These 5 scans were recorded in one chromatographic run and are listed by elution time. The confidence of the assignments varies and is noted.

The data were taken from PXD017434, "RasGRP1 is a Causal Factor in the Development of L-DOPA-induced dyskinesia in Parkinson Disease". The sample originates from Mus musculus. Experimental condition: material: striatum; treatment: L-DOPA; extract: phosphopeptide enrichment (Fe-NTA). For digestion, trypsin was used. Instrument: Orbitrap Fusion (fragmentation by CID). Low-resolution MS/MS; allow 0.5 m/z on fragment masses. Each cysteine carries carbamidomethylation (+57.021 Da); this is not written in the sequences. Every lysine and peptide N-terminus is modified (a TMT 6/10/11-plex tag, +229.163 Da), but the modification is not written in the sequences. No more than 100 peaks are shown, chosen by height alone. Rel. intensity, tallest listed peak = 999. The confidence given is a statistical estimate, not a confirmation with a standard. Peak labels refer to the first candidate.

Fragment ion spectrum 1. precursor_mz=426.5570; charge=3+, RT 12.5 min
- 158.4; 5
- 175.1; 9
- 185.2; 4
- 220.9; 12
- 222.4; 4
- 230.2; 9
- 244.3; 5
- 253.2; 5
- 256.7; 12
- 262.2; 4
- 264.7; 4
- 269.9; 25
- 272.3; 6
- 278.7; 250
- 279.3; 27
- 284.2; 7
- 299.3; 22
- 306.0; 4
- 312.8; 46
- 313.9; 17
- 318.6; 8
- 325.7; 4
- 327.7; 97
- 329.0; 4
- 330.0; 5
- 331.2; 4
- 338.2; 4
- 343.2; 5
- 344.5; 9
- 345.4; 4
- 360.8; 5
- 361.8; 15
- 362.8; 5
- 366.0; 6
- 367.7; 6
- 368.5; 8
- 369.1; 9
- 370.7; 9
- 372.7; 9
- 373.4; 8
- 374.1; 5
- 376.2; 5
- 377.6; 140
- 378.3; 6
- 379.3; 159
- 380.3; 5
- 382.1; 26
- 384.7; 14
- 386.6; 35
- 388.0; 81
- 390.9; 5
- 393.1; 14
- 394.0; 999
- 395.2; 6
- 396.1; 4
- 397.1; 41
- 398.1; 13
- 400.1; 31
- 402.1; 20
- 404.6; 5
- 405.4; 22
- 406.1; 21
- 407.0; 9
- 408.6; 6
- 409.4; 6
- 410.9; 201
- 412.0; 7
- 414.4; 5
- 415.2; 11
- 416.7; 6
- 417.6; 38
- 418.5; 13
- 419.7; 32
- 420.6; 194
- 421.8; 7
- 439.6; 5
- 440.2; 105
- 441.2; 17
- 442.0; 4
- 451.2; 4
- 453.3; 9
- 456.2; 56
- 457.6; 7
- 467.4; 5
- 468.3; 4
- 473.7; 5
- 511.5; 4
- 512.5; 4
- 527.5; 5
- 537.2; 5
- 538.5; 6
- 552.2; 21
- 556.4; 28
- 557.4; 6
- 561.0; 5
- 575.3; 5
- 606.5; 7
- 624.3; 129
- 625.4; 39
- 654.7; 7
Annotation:
440.2: y4
624.3: y6 +PS
312.8: y6++
552.2: b8++
556.4: b3-H3PO4
278.7: b3-H3PO4++
410.9: b5-H2O++
394.0: precursor-H3PO4+++
420.6: precursor-H2O+++
441.2: y4 M+1
557.4: b3-H3PO4 M+1
625.4: y6 M+1
What it could be:
- RTS[+79.9663]PSPPAR (80%)
- RT[+79.9663]SPSPPAR (5%)
Positional isomers that this scan does not fully resolve.
Neutral mass: 1276.649 Da

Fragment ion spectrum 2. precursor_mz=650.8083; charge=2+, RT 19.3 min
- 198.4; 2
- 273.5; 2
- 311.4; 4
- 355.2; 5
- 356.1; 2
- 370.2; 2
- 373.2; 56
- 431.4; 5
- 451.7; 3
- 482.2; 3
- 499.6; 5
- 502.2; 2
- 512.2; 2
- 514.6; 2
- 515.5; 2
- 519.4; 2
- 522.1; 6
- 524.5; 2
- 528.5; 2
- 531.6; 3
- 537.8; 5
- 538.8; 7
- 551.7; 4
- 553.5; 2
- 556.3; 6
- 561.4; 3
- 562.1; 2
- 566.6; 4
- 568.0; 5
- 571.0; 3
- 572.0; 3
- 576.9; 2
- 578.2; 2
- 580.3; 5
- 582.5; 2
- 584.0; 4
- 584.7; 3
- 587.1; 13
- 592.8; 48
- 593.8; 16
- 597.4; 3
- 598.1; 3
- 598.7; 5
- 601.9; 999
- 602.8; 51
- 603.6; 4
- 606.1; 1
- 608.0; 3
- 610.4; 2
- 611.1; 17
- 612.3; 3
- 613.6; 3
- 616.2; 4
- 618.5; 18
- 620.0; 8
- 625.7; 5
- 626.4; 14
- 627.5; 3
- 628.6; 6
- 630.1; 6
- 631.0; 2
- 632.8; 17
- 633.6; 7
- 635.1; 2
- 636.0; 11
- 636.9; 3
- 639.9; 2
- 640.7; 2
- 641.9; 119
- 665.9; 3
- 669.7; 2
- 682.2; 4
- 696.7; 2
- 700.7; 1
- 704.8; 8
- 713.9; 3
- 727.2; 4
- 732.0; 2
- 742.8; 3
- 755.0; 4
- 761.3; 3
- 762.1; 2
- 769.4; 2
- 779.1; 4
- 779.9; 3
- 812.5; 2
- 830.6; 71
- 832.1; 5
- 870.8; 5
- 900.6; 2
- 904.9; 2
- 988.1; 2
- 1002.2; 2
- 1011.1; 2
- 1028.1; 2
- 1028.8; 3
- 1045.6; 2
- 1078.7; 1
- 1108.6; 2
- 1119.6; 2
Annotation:
373.2: y3 +PTR
830.6: b7-H3PO4
601.9: precursor-H3PO4++
641.9: precursor-H2O++
What it could be:
- SNSSVGS[+79.9663]PTR (30%)
- SNSS[+79.9663]VGSPTR (10%)
- S[+79.9663]NSSVGSPTR (10%)
- SNS[+79.9663]SVGSPTR (10%)
Positional isomers that this scan does not fully resolve.
Neutral mass: 1299.602 Da

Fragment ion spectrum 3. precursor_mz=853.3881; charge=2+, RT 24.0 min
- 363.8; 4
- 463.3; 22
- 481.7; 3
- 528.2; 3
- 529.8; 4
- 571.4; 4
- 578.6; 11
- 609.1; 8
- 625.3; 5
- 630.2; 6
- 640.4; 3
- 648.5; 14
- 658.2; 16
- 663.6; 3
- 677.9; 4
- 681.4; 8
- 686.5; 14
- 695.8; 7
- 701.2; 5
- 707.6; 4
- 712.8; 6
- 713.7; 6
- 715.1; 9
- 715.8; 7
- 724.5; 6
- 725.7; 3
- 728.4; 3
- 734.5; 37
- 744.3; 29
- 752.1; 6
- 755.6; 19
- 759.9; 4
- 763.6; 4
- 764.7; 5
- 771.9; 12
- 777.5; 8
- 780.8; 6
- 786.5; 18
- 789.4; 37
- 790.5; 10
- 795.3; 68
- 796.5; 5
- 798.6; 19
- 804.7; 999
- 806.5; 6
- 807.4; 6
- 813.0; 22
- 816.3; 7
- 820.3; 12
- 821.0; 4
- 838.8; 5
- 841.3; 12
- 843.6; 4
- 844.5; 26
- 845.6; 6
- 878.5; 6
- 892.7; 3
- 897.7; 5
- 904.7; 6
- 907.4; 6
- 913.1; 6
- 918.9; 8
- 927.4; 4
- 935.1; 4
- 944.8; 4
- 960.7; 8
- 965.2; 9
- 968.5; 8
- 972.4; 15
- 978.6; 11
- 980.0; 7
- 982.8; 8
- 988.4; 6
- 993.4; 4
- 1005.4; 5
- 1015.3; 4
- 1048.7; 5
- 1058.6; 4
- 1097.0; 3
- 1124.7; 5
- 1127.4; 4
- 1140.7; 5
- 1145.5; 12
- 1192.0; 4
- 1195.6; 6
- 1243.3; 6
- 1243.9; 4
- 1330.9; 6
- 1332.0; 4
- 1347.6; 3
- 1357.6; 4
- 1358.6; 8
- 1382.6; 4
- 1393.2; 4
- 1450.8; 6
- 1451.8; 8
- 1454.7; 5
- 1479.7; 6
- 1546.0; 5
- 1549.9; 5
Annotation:
463.3: y2 +SK
734.5: y4 +RD
804.7: precursor-H3PO4++
844.5: precursor-H2O++
What it could be:
- ESS[+79.9663]DEDRDSK (45%)
- ES[+79.9663]SDEDRDSK (45%)
Positional isomers that this scan does not fully resolve.
Neutral mass: 1704.762 Da

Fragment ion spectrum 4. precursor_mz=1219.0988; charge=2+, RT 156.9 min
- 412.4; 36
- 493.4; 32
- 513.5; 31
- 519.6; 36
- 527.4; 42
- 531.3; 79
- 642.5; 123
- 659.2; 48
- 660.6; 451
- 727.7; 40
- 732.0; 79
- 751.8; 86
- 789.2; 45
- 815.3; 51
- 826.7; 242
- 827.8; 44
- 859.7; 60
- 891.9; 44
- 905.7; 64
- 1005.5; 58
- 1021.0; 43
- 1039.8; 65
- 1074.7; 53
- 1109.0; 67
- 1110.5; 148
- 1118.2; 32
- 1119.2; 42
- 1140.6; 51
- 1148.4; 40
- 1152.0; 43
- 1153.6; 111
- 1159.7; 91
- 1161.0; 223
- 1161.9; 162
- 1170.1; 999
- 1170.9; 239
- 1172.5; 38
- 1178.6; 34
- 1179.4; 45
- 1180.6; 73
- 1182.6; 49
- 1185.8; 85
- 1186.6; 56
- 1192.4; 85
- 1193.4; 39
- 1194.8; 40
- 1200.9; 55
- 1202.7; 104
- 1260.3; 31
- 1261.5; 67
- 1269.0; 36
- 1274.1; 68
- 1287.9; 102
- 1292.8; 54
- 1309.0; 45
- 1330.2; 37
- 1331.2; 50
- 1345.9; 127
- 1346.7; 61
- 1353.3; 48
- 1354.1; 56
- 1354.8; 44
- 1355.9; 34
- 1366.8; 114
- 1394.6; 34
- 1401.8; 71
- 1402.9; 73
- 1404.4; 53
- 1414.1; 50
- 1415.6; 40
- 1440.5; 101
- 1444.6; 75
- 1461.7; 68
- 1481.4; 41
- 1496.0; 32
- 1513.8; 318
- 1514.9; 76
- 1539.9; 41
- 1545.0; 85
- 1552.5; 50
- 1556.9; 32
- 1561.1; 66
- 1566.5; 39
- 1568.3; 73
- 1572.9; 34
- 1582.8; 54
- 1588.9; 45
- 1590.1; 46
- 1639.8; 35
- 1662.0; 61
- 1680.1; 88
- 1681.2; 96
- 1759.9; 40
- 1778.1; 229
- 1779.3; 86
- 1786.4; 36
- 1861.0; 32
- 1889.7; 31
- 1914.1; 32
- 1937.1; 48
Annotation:
1287.9: y9
1513.8: y11 +PE
1778.1: y13 +PS[+79.9663]
660.6: b4
1662.0: b12
1496.0: y11-H2O
1582.8: y12-H3PO4
1680.1: y13-H3PO4
412.4: b2-H2O
513.5: b3-H2O
642.5: b4-H2O
826.7: b6-H3PO4
1366.8: b10-H2O
1861.0: b14-NH3
1170.1: precursor-H3PO4++
827.8: b6-H3PO4 M+1
1514.9: y11 M+1
What it could be:
- LSTEPS[+79.9663]PEFSNYSEIAK (90%)
Neutral mass: 2436.183 Da

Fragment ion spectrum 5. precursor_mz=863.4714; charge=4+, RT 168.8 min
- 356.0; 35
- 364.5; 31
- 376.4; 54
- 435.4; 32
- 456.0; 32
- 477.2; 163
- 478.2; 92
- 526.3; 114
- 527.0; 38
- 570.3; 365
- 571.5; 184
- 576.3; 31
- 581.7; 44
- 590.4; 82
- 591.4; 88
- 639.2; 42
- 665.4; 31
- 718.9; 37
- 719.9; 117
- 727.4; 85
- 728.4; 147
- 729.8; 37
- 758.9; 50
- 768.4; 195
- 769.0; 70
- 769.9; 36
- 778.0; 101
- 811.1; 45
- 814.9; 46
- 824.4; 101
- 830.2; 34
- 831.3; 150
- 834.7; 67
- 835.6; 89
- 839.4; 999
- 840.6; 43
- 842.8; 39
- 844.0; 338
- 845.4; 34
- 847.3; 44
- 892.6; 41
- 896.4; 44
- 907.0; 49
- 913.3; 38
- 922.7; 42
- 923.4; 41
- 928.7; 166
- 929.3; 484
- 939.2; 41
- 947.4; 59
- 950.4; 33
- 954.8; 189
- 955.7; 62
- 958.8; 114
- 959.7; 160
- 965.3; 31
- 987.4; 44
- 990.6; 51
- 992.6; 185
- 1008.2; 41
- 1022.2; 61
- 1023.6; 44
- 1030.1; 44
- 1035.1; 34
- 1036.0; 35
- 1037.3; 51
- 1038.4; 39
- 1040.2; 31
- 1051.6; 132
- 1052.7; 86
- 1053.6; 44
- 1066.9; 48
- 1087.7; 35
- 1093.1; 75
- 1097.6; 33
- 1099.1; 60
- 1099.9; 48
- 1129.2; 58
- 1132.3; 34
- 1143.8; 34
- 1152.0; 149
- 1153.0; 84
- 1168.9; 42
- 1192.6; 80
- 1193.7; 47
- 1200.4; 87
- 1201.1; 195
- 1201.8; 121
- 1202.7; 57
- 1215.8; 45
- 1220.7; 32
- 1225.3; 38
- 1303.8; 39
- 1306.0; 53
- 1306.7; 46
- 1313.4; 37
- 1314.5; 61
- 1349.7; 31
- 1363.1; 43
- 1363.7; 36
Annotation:
376.4: y1 +K
477.2: y2 +T
590.4: y3 +I
727.4: y4 +H
1051.6: y7 +PNL
526.3: y7++
958.8: y14++
928.7: y20+++
1201.1: b17++
570.3: b4-H3PO4
1023.6: b8-H3PO4
719.9: b10-H3PO4++
1087.7: b16-H3PO4++
1152.0: b17-H3PO4++
959.7: b22-H3PO4+++
768.4: b10++ or b11-H3PO4++
839.4: precursor-H3PO4++++
571.5: b4-H3PO4 M+1
1052.7: y7 M+1
What it could be:
- LSAS[+79.9663]PQEVGKPYLESFQPNLHITK (80%)
- LS[+79.9663]ASPQEVGKPYLESFQPNLHITK (15%)
Positional isomers that this scan does not fully resolve.
Neutral mass: 3449.856 Da